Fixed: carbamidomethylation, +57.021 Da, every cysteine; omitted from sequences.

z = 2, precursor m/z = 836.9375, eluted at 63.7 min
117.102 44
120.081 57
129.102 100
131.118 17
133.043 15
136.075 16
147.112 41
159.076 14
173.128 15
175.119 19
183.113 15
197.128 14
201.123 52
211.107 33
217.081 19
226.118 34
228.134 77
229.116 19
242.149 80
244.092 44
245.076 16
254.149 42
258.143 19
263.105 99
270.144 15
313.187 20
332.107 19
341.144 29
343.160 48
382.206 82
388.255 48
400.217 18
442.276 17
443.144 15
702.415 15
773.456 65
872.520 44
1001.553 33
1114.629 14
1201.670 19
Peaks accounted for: 147.11 y(1) +K | 388.26 y(3) +LQ | 702.42 y(6) +NSI | 773.46 y(7) +A | 872.52 y(8) +V | 1001.55 y(9) +E | 1114.63 y(10) +L | 1201.67 y(11) +S | 228.13 b(2) +VQ | 343.16 b(3) +D | 129.10 y(1)-H2O | 258.14 y(2)-NH3 | 211.11 b(2)-NH3 | 332.11 int DES
Putative peptide: VQDESLEVANSILQK (confident, 99%)
Elemental formula: C71H121N19O27
Calculated mass: 1671.8679 Da
Explained intensity: 41%
Bonds covered: 10 of 14
Protein: Cytosolic 5'-nucleotidase 3A (NT5C3A, Q9H0P0)
Position in protein: 320-334
Species: Homo sapiens
Order not fixed by the main ion series: V1-Q2, N10-I12, L13-Q14

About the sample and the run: Origin (species): Homo sapiens. Sample conditions: clinical group: rheumatoid arthritis; material: CD14+ monocytes; treatment: tocilizumab; time: 4 months; method: LC-MS/MS Q Exactive. Fragmented by HCD.